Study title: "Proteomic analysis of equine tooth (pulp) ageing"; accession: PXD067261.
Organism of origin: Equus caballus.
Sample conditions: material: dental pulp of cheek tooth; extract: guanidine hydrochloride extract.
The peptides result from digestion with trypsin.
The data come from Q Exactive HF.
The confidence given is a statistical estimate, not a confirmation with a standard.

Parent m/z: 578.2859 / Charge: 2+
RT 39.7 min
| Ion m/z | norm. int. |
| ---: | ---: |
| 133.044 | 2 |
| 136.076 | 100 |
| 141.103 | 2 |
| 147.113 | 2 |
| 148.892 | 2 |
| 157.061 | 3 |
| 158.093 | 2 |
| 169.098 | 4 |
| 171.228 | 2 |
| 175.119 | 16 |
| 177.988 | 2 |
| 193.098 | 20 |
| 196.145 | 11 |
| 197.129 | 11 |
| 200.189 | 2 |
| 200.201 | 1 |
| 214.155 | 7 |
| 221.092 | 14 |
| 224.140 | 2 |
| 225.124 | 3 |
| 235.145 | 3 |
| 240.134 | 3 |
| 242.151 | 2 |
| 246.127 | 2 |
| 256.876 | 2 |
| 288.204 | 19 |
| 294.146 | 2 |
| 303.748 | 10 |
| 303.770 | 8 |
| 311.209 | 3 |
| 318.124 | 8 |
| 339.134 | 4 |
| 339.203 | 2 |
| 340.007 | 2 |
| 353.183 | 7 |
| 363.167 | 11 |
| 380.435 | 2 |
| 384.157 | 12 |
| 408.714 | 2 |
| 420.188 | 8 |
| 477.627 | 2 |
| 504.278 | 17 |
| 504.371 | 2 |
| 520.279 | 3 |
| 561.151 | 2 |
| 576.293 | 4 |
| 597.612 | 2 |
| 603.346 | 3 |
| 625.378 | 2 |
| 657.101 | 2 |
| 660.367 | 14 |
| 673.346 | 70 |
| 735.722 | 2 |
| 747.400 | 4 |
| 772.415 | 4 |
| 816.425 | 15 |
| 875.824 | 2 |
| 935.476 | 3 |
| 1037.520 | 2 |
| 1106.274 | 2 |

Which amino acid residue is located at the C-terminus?
Arginine (R)

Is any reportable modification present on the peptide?
Yes, list carbamidomethylation on C9.

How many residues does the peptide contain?
It has 10 residues.

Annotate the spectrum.
m/z 175.119: y(1)
m/z 576.293: y(5)
m/z 673.346: y(6)
m/z 772.415: y(7)
m/z 935.476: y(8)
m/z 221.092: b(2)
m/z 384.157: b(3)
m/z 158.093: y(1)-NH3
m/z 318.124: y(2)-NH3
m/z 193.098: a(2)
m/z 141.103: int(PA-CO)
m/z 169.098: int(PA)
m/z 197.129: int(VP)
m/z 240.134: int(PAA)
m/z 242.151: int(AAV)
m/z 339.203: int(VPAA)
m/z 133.044: imm C(cam)
m/z 136.076: imm Y

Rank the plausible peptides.
1. GYYVPAAVC[+57.0215]R 99%

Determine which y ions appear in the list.
y1, y5, y6, y7 and y8.

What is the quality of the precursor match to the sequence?
The expected m/z is 578.2844, making the error +2.6 ppm.

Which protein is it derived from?
Secreted phosphoprotein 24 (SPP2, F7DIX7), residues 106 to 115.